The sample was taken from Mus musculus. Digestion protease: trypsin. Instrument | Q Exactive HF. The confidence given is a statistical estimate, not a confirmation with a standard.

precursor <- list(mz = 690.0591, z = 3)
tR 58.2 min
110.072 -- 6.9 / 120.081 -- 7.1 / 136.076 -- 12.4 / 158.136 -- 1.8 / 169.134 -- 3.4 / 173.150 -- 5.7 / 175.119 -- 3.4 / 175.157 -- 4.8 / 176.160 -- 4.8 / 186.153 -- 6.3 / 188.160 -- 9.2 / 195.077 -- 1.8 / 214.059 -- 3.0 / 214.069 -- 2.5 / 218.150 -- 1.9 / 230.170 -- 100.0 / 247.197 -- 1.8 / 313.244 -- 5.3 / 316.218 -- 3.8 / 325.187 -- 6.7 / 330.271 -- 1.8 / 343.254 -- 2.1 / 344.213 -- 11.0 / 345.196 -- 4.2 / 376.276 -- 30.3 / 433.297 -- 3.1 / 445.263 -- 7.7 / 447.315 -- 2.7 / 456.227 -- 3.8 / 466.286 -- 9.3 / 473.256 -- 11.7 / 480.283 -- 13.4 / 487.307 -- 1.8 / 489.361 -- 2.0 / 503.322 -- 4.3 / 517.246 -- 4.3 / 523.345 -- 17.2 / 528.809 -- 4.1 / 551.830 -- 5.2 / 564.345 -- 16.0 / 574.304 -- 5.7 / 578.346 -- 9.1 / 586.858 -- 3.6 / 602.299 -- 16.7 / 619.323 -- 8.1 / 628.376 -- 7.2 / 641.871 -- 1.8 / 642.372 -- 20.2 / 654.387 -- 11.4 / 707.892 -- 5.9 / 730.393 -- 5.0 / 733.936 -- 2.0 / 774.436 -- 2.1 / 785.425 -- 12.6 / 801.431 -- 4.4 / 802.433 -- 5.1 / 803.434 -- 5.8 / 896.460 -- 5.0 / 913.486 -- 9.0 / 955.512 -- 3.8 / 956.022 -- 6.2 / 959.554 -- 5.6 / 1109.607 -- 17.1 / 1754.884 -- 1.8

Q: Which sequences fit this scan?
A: [+229.1629]-NEEK[+229.1629]PVQMMFK[+229.1629] [99%]

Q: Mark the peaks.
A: 120.081 F immonium; 230.170 whole tag; 316.218 a1+; 325.187 internal-PVQ; 344.213 b1+; 376.276 y1+; 445.263 a2+; 456.227 b2-NH3+; 473.256 b2+; 480.283 b4++; 487.307 internal-EK[+229.1629]; 523.345 y2+; 528.809 b5++; 574.304 a3+; 578.346 b6++; 602.299 b3+; 642.372 b7++; 654.387 y3+; 707.892 b8++; 733.936 y8++; 785.425 y4+; 896.460 y5-NH3+; 913.486 y5+; 959.554 b4+; 1109.607 y7+